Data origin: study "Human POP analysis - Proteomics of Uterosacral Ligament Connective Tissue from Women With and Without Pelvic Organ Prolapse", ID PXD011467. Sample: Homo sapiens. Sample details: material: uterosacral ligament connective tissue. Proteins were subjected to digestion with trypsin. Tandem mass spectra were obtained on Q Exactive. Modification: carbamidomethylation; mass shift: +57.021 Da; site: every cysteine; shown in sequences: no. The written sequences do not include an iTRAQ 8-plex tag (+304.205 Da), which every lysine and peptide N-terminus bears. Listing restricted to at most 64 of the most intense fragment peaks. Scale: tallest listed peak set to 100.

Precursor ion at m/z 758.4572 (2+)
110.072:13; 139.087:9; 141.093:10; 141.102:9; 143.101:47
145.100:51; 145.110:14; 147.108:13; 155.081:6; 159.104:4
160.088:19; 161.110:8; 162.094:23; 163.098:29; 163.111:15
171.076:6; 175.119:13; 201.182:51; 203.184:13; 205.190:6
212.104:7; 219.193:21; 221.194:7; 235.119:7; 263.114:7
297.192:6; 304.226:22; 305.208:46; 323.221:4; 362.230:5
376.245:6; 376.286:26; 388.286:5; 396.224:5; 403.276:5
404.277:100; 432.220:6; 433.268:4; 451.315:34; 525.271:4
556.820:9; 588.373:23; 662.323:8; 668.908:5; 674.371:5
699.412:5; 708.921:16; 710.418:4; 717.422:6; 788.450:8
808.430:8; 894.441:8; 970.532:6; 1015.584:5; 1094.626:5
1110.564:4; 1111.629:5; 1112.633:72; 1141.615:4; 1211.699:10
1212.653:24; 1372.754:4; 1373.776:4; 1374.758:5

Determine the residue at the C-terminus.
Lysine [K].

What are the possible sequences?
{"VPGGLAEHK": 0.99}

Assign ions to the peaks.
451.32 y_1, 588.37 y_2, 717.42 y_3, 788.45 y_4, 1015.58 y_7, 1112.63 y_8, 556.82 y_8(2+), 404.28 b_1, 699.41 y_3-18, 1094.63 y_8-18, 376.29 a_1, 212.10 internal PGG, 396.22 internal PGGLA, 110.07 imm(H)

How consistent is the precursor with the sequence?
Since the calculated m/z is 758.4588, the error works out to -2.1 ppm.

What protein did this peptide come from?
Decorin (DCN, P07585), residues 284 to 292.